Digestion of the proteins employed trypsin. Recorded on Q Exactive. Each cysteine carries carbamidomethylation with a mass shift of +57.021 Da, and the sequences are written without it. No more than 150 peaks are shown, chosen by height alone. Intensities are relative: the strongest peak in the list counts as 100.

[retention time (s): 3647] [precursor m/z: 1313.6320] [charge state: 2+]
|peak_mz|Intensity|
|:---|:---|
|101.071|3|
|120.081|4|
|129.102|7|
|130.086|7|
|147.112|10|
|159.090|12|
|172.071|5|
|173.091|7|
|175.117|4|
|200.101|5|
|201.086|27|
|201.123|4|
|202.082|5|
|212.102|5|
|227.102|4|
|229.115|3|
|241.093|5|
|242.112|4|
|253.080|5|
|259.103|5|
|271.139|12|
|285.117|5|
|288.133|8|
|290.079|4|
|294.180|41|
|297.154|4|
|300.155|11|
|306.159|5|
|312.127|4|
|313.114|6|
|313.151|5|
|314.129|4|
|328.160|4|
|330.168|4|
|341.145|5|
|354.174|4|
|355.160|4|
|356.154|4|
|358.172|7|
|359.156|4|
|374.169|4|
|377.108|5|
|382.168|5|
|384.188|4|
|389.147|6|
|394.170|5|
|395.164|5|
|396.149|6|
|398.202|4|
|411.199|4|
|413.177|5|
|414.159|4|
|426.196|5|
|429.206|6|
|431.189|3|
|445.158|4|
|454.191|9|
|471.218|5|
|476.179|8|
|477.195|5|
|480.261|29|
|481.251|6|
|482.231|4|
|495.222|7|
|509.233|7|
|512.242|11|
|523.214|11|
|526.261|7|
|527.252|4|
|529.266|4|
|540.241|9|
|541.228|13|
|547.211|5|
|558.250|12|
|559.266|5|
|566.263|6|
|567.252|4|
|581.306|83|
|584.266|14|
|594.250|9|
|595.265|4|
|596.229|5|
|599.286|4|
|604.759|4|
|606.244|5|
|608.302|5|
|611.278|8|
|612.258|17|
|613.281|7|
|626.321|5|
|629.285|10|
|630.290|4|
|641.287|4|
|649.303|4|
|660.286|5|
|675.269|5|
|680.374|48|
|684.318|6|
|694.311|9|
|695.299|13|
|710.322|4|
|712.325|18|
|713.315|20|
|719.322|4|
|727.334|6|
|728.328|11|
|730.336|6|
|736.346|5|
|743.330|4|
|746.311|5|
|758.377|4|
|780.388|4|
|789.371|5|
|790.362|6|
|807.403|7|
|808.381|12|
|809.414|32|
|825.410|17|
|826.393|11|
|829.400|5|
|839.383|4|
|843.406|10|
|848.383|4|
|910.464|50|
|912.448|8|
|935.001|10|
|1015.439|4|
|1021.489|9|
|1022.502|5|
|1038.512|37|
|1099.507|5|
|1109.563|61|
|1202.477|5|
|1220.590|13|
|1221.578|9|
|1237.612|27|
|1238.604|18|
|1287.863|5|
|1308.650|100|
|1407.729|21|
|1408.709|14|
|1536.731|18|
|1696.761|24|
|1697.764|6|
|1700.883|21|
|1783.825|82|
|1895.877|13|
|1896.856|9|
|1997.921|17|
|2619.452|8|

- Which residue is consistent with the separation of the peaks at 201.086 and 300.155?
  Peak-to-peak difference 99.069; matches valine (V), residue mass 99.068.

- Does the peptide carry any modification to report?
  Modifications to report: none.

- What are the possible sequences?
  AEVGNSATLSCEVAQAQTEVTWFK (99%)

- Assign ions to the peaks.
  Q immonium (101.071), F immonium (120.081), y1-18 (129.102), y1-17 (130.086), y1 (147.112), W immonium (159.090), internal GN (172.071), a2 (173.091), internal AQ (200.101), b2 (201.086), internal LS (201.123), internal NS (202.082), internal EV (229.115), internal GNS-18 (241.093), internal GNS (259.103), internal VGN (271.139), internal TW (288.133), internal CE (290.079), y2 (294.180), b3 (300.155), internal QAQ (328.160), internal QTE-18 (341.145), internal VGNS (358.172), internal QTE (359.156), internal NSAT (374.169), internal SCE (377.108), internal CEV (389.147), internal QAQT (429.206), b5-17 (454.191), b5 (471.218), internal SCEV (476.179), y3 (480.261), b6-18 (540.241), b6-17 (541.228), b6 (558.250), y4 (581.306), b7-18 (611.278), b7-17 (612.258), b7 (629.285), b7 iso1 (630.290), y5 (680.374), b8-18 (712.325), b8-17 (713.315), b8 (730.336), y6 (809.414), b9-18 (825.410), b9-17 (826.393), y7 (910.464), b10-18 (912.448), y8-17 (1021.489), y8 (1038.512), y9 (1109.563), y10-17 (1220.590), y10 (1237.612), y11 (1308.650), y12 (1407.729), y15 (1783.825)

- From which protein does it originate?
  Obscurin (Obscn, A2AAJ9), residues 1151 to 1174.

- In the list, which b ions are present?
  b2, b3, b5, b6, b7 and b8.

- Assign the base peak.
  Peak m/z 1308.650 -> y11: the last 11 residues (AQAQTEVTWFK), charge 1+.